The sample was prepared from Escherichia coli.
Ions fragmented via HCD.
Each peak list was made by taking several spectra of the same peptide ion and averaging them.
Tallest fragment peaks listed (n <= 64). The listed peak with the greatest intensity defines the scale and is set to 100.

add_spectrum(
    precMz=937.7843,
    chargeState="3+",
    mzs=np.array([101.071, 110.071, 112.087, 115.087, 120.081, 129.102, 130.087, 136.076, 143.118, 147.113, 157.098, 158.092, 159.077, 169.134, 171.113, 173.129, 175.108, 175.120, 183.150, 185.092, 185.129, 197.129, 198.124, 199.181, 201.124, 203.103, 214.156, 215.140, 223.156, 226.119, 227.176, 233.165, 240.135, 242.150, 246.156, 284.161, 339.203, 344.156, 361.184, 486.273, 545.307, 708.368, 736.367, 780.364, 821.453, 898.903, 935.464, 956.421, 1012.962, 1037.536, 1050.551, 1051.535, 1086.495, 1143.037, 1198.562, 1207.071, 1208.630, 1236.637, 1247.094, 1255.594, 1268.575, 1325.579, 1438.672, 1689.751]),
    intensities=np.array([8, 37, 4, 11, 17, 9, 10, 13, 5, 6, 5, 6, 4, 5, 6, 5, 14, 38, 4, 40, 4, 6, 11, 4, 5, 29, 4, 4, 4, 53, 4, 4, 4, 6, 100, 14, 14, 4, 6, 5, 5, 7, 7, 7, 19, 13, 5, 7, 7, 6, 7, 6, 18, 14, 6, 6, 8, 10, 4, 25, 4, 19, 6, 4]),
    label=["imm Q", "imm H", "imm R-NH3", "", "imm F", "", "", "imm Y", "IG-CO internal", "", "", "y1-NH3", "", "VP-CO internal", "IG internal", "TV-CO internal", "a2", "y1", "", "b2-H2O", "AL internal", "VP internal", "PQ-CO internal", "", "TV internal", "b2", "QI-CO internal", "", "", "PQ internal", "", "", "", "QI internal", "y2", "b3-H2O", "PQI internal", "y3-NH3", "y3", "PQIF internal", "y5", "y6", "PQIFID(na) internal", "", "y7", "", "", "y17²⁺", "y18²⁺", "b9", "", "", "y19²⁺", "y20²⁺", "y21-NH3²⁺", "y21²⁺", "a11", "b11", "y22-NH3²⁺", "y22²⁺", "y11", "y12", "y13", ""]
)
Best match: TTVPQIFIDAQHIGGC(cam)DDLYALDAR + a sodium ion in place of a proton (+21.982 Da) (site open), very high
Taxon: Escherichia coli